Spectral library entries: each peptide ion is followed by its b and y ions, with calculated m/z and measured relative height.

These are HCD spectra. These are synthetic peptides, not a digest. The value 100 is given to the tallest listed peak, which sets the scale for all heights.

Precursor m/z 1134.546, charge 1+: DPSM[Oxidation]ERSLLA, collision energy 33
213.087, int 1 = b2
300.119, int 2 = b3
559.356, int 14 = y5
576.197, int 1 = b5
688.399, int 7 = y6
732.298, int 1 = b6
922.466, int 2 = y8
1019.519, int 100 = y9
1045.498, int 1 = b9

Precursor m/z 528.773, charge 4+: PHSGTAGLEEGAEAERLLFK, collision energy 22
147.113, int 3 = y1
235.119, int 2 = b2
240.614, int 1 = b5++
276.132, int 3 = b6++
294.181, int 2 = y2
304.643, int 11 = b7++
338.729, int 1 = y5++
361.185, int 21 = b8++
379.172, int 1 = b4
403.250, int 1 = y6++
421.563, int 2 = y11+++
425.706, int 38 = b9++
438.769, int 6 = y7++
464.577, int 12 = y12+++
480.220, int 5 = b5
490.228, int 24 = b10++
502.272, int 21 = y13+++
503.290, int 15 = y8++
518.738, int 3 = b11++
521.279, int 8 = y14+++
538.809, int 9 = y9++
544.958, int 2 = y15+++
551.257, int 14 = b6
567.319, int 80 = y10++
608.279, int 66 = b7
631.841, int 100 = y11++
696.362, int 99 = y12++
721.363, int 24 = b8
752.904, int 6 = y13++
781.415, int 12 = y14++
816.933, int 1 = y15++
850.405, int 5 = b9

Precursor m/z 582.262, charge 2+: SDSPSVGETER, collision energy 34
175.119, int 10 = y1
203.066, int 37 = b2
290.098, int 9 = b3
304.162, int 2 = y2
345.674, int 1 = y6++
387.151, int 1 = b4
389.190, int 1 = y7++
405.209, int 14 = y3
437.717, int 52 = y8++
474.183, int 1 = b5
481.233, int 8 = y9++
534.252, int 7 = y4
573.251, int 3 = b6
591.273, int 100 = y5
690.342, int 41 = y6
777.374, int 65 = y7
874.427, int 58 = y8
961.458, int 14 = y9
1076.485, int 1 = y10

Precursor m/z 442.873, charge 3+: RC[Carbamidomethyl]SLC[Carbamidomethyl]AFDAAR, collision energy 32
159.073, int 6 = b2++
175.119, int 41 = y1
202.589, int 2 = b3++
246.156, int 8 = y2
259.131, int 3 = b4++
290.148, int 3 = y5++
317.139, int 7 = b2
317.193, int 83 = y3
339.147, int 3 = b5++
404.171, int 58 = b3
432.220, int 100 = y4
517.255, int 87 = b4
579.289, int 71 = y5
650.326, int 65 = y6
677.286, int 37 = b5
748.323, int 32 = b6
810.356, int 18 = y7
1010.418, int 2 = b8

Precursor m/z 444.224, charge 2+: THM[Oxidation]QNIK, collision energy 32
147.113, int 100 = y1
260.197, int 37 = y2
628.251, int 72 = b5
741.335, int 2 = b6

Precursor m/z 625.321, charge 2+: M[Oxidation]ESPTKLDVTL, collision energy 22
132.102, int 12 = y1
233.150, int 85 = y2
277.085, int 46 = b2
332.218, int 6 = y3
364.117, int 28 = b3
447.245, int 3 = y4
459.715, int 11 = b8++
509.250, int 23 = b9++
559.774, int 100 = b10++
562.218, int 6 = b5
803.397, int 4 = b7
886.524, int 47 = y8
918.424, int 17 = b8
973.556, int 32 = y9
1017.492, int 88 = b9
1118.540, int 12 = b10

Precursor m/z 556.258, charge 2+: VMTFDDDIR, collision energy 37
175.119, int 17 = y1
231.116, int 18 = b2
288.203, int 100 = y2
332.164, int 2 = b3
390.680, int 1 = y6++
403.230, int 12 = y3
518.257, int 16 = y4
633.284, int 22 = y5
780.352, int 19 = y6
881.400, int 44 = y7
1012.440, int 8 = y8

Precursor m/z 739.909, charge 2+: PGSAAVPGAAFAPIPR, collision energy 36
155.081, int 5 = b2
175.119, int 1 = y1
242.114, int 11 = b3
272.172, int 3 = y2
313.151, int 11 = b4
384.188, int 31 = b5
482.309, int 4 = y4
483.256, int 4 = b6
498.785, int 1 = y10++
553.346, int 2 = y5
580.309, int 1 = b7
637.330, int 1 = b8
700.414, int 2 = y6
771.451, int 3 = y7
842.488, int 2 = y8
899.510, int 4 = y9
996.562, int 100 = y10
1095.631, int 8 = y11
1166.668, int 5 = y12
1237.705, int 1 = y13
1324.737, int 1 = y14
1381.759, int 1 = y15

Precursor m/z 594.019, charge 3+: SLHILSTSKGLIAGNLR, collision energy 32
175.119, int 18 = y1
201.123, int 13 = b2
288.203, int 2 = y2
322.198, int 4 = y6++
338.182, int 89 = b3
402.246, int 3 = y3
451.266, int 35 = b4
459.267, int 39 = y4
471.298, int 12 = y9++
512.793, int 9 = b10++
514.814, int 6 = y10++
530.305, int 100 = y5
564.350, int 19 = b5
565.338, int 13 = y11++
569.335, int 9 = b11++
608.854, int 25 = y12++
625.877, int 3 = b12++
643.389, int 72 = y6
651.382, int 8 = b6
665.396, int 54 = y13++
721.938, int 36 = y14++
752.430, int 4 = b7
756.473, int 20 = y7
790.468, int 13 = y15++
813.494, int 83 = y8
839.462, int 3 = b8
941.589, int 6 = y9
1024.579, int 3 = b10
1028.621, int 3 = y10
1129.669, int 3 = y11
1137.663, int 4 = b11
1216.701, int 6 = y12
1329.785, int 2 = y13

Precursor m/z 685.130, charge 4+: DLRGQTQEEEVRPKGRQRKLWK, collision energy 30
147.113, int 19 = y1
229.118, int 10 = b2
333.192, int 9 = y2
385.219, int 12 = b3
517.995, int 100 = y12+++
561.009, int 48 = y13+++
570.299, int 12 = b5
574.371, int 7 = y4
604.023, int 73 = y14+++
627.329, int 19 = b16+++
671.347, int 17 = b6
722.049, int 9 = b18+++
723.406, int 13 = y17+++
785.100, int 59 = y19+++
864.469, int 11 = b21+++
928.448, int 29 = b8
1057.491, int 9 = b9
1186.533, int 15 = b10

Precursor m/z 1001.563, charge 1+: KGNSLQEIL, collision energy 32
300.167, int 18 = b3
500.283, int 46 = b5
628.341, int 38 = b6
757.384, int 92 = b7
870.468, int 100 = b8

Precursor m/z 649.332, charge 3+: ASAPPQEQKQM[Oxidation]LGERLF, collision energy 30
159.076, int 13 = b2
166.086, int 14 = y1
230.114, int 4 = b3
279.170, int 2 = y2
327.166, int 6 = b4
424.219, int 1 = b5
435.271, int 4 = y3
441.231, int 2 = y7++
505.260, int 4 = y8++
564.314, int 4 = y4
569.308, int 7 = y9++
621.336, int 28 = y5
633.337, int 6 = y10++
697.858, int 7 = y11++
734.420, int 15 = y6
761.888, int 10 = y12++
810.414, int 100 = y13++
858.941, int 90 = y14++
881.455, int 8 = y7
894.459, int 8 = y15++
937.975, int 2 = y16++
1009.514, int 5 = y8
1137.609, int 1 = y9
1265.667, int 2 = y10
1394.710, int 2 = y11

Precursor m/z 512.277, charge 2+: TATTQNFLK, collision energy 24
147.113, int 10 = y1
173.092, int 51 = b2
260.197, int 4 = y2
274.140, int 8 = b3
325.187, int 1 = y5++
375.187, int 1 = b4
375.711, int 3 = y6++
407.265, int 3 = y3
426.235, int 25 = y7++
461.753, int 3 = y8++
521.308, int 7 = y4
617.289, int 1 = b6
649.367, int 15 = y5
750.414, int 30 = y6
764.357, int 1 = b7
851.462, int 100 = y7
877.441, int 1 = b8
922.499, int 6 = y8

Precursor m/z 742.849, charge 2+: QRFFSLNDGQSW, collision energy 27
205.097, int 39 = y1
285.167, int 10 = b2
292.129, int 100 = y2
420.188, int 4 = y3
432.235, int 6 = b3
447.235, int 1 = b7++
477.209, int 3 = y4
504.749, int 8 = b8++
533.259, int 10 = b9++
579.304, int 29 = b4
592.236, int 3 = y5
597.289, int 16 = b10++
640.805, int 29 = b11++
666.336, int 16 = b5
706.279, int 7 = y6
779.420, int 33 = b6
819.363, int 4 = y7
893.463, int 30 = b7
906.395, int 5 = y8
1008.490, int 30 = b8
1053.464, int 1 = y9
1065.511, int 25 = b9
1193.570, int 79 = b10
1200.532, int 2 = y10
1280.602, int 24 = b11